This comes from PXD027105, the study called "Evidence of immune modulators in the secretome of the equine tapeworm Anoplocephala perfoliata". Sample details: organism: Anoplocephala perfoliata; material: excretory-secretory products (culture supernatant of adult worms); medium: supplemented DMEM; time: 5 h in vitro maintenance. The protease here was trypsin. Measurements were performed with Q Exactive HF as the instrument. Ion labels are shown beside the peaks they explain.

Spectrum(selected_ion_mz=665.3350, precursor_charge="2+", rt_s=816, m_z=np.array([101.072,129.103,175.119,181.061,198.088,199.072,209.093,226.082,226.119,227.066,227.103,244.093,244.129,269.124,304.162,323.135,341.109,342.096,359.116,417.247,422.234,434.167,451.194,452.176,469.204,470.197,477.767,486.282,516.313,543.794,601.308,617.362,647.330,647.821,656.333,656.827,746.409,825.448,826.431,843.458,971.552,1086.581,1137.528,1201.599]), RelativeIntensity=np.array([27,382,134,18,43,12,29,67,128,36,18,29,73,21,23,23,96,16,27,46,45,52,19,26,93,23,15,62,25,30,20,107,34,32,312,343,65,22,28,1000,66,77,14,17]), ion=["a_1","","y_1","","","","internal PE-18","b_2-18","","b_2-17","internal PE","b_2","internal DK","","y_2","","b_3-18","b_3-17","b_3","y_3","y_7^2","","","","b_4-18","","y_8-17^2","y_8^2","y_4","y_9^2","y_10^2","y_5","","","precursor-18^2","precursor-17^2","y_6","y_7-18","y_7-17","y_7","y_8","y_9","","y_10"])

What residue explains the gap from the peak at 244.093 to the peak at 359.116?
The spacing comes out at 115.023. That corresponds to aspartate (D), residue mass 115.027.

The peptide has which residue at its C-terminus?
It is arginine (R).

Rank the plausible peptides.
QDDKPETVLER
P(correct): 99%

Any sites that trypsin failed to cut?
None.

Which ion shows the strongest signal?
m/z 843.458 is labelled y_7, which refers to the last 7 residues (PETVLER), charge 1+.

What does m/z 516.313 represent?
m/z 516.313 represents y_4, namely the last 4 residues (VLER), charge 1+.